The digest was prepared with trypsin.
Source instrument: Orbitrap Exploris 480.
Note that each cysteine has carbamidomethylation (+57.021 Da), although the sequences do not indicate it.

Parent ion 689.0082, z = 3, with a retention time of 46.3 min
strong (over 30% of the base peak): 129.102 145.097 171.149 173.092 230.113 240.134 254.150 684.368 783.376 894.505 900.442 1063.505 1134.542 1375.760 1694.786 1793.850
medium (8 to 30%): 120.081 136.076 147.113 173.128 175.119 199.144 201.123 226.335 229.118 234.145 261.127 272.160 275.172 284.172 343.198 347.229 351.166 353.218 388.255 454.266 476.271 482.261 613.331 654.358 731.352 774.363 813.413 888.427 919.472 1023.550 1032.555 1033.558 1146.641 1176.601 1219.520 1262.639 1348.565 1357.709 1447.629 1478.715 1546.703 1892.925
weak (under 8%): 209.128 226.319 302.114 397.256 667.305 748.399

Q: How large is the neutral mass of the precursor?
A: The m/z less the proton mass (1.00728), all multiplied by 3, is 2064.003 Da.

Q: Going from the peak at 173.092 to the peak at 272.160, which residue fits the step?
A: The distance between the peaks is 99.068, which fits the residue mass of valine (V), 99.068.

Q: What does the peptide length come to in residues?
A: It has 19 residues.

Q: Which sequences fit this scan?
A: ATVVESSEKAYSEAHEISK
Posterior probability: 0.99

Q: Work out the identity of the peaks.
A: 129.102 y1-H2O; 136.076 Imm-Y; 145.097 a2; 147.113 y1; 171.149 int VV-CO; 173.092 b2; 173.128 int TV-CO; 199.144 int VV; 201.123 int TV; 229.118 int VE; 234.145 y2; 254.150 b3-H2O; 272.160 b3; 347.229 y3; 353.218 b4-H2O; 476.271 y4; 482.261 b5-H2O; 613.331 y5; 684.368 y6; 731.352 y13-NH3++; 783.376 y14++; 813.413 y7; 888.427 y16-H2O++; 900.442 y8; 1063.505 y9; 1134.542 y10; 1262.639 y11; 1478.715 y13; 1694.786 y15; 1793.850 y16; 1892.925 y17